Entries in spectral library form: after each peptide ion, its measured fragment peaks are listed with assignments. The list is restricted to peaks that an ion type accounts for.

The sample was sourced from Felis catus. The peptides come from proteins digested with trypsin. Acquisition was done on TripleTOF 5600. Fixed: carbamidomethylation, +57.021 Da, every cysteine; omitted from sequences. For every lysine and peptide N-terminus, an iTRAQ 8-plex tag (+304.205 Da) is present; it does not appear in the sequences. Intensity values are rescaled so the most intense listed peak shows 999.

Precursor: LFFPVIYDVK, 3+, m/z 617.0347
136.08 610 immonium Y
305.21 415 whole tag
390.29 154 a1
418.29 575 b1
451.32 999 y1
537.36 292 a2
550.38 464 y2
565.37 619 b2
665.40 246 y3
684.45 388 a3
712.43 681 b3
809.49 192 b4
880.55 200 a5
908.54 604 b5
Probability correct: 99%

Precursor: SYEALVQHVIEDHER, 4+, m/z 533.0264
102.05 249 immonium E
110.07 751 immonium H
136.08 684 immonium Y
175.12 230 y1
365.19 254 internal-VQH
392.25 322 b1
441.22 999 y3
555.30 290 b2
684.35 310 b3
798.36 455 y6
897.45 399 y7
1034.51 245 y8
Probability correct: 99%